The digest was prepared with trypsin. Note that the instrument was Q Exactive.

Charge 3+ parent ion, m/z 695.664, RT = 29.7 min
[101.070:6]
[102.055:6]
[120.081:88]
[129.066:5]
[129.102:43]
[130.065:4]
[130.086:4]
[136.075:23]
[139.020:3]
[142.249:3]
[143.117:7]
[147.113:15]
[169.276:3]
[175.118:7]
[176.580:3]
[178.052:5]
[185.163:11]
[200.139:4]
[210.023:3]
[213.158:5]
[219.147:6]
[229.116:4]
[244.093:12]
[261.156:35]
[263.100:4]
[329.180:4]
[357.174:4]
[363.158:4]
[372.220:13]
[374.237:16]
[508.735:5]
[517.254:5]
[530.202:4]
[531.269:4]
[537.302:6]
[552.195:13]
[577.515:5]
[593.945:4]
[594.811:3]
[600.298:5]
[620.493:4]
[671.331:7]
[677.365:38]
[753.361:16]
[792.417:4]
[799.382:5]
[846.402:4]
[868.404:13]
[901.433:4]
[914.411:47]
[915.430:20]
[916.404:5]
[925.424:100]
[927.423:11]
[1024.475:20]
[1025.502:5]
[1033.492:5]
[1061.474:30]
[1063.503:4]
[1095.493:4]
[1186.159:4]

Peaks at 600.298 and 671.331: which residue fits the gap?
Delta = 71.033; match: alanine (A) (residue mass 71.037).

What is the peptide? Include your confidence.
AKEAEAAGADFVGDTDYINK 99%

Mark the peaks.
101.070: int(AG-28) | 102.055: imm E | 120.081: imm F | 129.066: int(AG) | 129.102: y1-18 | 130.086: y1-17 | 136.075: imm Y | 147.113: y1 | 200.139: b2 | 244.093: int(GAD) | 261.156: y2 | 263.100: int(DF) | 329.180: b3 | 374.237: y3 | 537.302: y4 | 600.298: b6 | 671.331: b7 | 799.382: b9 | 868.404: y7 | 914.411: b10 | 925.424: y8 | 1024.475: y9 | 1033.492: a11 | 1061.474: b11

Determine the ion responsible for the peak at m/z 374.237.
The identity of the m/z 374.237 peak is y3: the last 3 residues (INK), charge 1+.

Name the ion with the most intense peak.
The peak at m/z 925.424 is y8: the last 8 residues (GDTDYINK), charge 1+.

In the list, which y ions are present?
y1, y2, y3, y4, y7, y8 and y9.

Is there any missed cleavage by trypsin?
1 in total, after K2.